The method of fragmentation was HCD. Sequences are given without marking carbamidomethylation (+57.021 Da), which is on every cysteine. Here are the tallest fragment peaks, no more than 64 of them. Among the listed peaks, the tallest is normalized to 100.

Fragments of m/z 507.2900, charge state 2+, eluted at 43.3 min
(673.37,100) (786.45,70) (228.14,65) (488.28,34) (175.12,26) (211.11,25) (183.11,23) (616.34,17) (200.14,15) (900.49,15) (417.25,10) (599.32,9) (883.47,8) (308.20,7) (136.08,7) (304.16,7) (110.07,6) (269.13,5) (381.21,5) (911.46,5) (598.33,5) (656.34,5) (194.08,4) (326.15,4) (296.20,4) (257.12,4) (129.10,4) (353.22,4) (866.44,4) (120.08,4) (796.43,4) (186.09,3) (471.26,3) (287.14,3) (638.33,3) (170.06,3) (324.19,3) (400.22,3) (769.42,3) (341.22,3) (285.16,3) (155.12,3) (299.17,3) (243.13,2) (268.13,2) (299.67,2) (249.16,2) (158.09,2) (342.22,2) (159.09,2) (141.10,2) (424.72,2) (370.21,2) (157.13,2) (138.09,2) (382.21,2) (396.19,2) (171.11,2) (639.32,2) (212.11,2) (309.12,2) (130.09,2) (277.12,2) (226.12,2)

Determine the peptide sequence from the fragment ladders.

From precursor m/z 507.2900 and charge 2+, the neutral mass comes to 1012.565 Da.

y ladder as read from the C-terminus, with water plus a proton (19.018) as the base:
y1 175.12: +156.10 = R
y2 304.16: +129.04 = E
y3 417.25: +113.09 = L/I
y4 488.28: +71.03 = A
y5 616.34: +128.06 = Q
y6 673.37: +57.03 = G
y7 786.45: +113.08 = L/I
y8 900.49: +114.04 = N
From the end of the y ladder to the whole peptide (MH+): 113.08 = L/I

From the N-terminus, the b series, with one proton (1.007) as its origin:
b2 228.14: +227.13 = possibly A + R, or L/I + N, or Q + V
b3 341.22: +113.08 = L/I

The peptide that matches is LNLGQALER, with a calculated mass of 1012.567 Da. These steps cannot tell L from I.

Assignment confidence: almost certain, 99%
Annotation: {"y1-NH3": 158.09, "int LG": 171.11, "y1": 175.12, "int GQ": 186.09, "a2": 200.14, "b2-NH3": 211.11, "b2": 228.14, "int LE": 243.13, "int GQA": 257.12, "int NLG": 285.16, "y2-NH3": 287.14, "int LGQ": 299.17, "y5-H2O++": 299.67, "y2": 304.16, "b3-NH3": 324.19, "b3": 341.22, "int LGQA": 370.21, "b4-NH3": 381.21, "y3-NH3": 400.22, "y3": 417.25, "y4-NH3": 471.26, "y4": 488.28, "y5-H2O": 598.33, "y5-NH3": 599.32, "y5": 616.34, "y6-NH3": 656.34, "y6": 673.37, "y7-NH3": 769.42, "y7": 786.45, "y8-NH3": 883.47, "y8": 900.49}